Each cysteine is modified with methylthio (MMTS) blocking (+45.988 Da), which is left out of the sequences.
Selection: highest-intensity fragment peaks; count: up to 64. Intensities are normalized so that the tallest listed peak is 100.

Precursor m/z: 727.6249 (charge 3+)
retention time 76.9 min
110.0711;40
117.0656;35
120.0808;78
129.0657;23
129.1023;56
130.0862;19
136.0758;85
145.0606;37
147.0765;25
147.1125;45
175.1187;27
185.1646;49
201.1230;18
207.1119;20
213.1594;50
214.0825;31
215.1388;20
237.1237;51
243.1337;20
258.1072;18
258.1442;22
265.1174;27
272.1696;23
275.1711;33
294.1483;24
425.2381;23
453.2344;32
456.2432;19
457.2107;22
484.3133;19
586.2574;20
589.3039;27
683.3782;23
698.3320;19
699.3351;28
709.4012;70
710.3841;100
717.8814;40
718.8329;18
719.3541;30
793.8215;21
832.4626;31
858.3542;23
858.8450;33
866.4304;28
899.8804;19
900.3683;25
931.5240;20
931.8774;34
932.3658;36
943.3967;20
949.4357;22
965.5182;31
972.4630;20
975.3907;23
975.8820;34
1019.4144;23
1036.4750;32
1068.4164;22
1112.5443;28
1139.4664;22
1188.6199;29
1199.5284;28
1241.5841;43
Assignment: GSSSFECTHYSSYLEYM[+15.9949]K (firm, 99%)
Mods: oxidation on M17
Chemical formula: C94H133N21O33S3
Monoisotopic mass: 2179.8537 Da
Precursor mass error: -0.4 ppm
Bonds covered: 12 of 17
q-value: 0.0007
Source protein: Catechol O-methyltransferase (Comt, P22734)
Position in protein: 228-245
Residues whose order the peaks leave open: G1-S2, F5-E6, C7-H9, S12-Y13
Annotated peaks: 110.07 imm H, 117.07 a2, 120.08 imm F, 129.10 y1-18, 130.09 y1-17, 136.08 imm Y, 145.06 b2, 147.11 y1, 214.08 b3-18, 294.15 y2, 457.21 y3, 586.26 y4, 699.34 y5, 793.82 y12^2, 899.88 y14-64^2, 931.88 y14^2, 943.40 y15-64^2, 949.44 y7, 972.46 y8-64, 975.39 y15^2, 1036.48 y8, 1199.53 y9

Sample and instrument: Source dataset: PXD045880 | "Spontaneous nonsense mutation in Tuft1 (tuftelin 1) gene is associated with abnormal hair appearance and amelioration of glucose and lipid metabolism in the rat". Sample species: Rattus norvegicus. Sample conditions: strain: BXH6 recombinant inbred; material: liver; genotype: wild type. Digestion was done with trypsin. MS2 spectra: HCD, acquired on Orbitrap Exploris 480.